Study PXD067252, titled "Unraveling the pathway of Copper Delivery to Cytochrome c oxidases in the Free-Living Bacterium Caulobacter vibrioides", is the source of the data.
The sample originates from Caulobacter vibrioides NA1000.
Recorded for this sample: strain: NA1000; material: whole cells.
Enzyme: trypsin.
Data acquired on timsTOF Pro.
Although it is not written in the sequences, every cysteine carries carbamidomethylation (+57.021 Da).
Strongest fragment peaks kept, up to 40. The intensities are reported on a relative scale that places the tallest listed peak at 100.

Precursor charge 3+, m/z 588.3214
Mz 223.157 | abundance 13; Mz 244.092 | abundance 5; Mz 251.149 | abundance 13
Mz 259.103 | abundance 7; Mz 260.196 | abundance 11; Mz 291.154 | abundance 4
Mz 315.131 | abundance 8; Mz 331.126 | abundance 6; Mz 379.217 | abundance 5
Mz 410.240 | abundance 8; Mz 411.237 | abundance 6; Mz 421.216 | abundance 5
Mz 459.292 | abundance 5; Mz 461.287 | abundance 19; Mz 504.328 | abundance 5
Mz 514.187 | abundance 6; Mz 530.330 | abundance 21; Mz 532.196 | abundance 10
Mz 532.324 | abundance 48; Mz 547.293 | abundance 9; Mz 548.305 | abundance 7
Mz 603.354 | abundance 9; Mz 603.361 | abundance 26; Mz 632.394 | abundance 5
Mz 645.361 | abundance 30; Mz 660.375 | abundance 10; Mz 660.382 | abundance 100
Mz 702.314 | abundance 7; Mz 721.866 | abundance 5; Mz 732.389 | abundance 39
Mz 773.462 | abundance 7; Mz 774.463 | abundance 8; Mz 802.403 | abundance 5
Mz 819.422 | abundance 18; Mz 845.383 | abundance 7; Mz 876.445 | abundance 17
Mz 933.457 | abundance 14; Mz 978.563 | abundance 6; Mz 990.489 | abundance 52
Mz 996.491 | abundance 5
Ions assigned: y2 at 260.196 | y5 at 459.292 | y6 at 530.330 | y7 at 645.361 | y8 at 732.389 | y9 at 819.422 | y10 at 876.445 | y11 at 933.457 | y12 at 990.489 | b2 at 251.149 | b4 at 461.287 | b5 at 532.324 | b6 at 603.361 | b7 at 660.382 | b8 at 773.462 | y9-NH3 at 802.403 | a2 at 223.157 | a5 at 504.328 | DAG internal at 244.092 | GGGS internal at 259.103 | DAGA internal at 315.131 | SDAG internal at 331.126 | PIAAG internal at 410.240
Top candidate: HLPIAAGLGGGSSDAGAALK
Confidence: 99%
PTMs: none; Molecular formula: C76H127N23O25; Precursor error: +2.8 ppm; Cleavages seen: 14 of 19; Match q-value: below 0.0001; Observed mass: 1761.942 Da; Order not fixed by the main ion series: H1-L2, P3-I4, G16-A18, L19-K20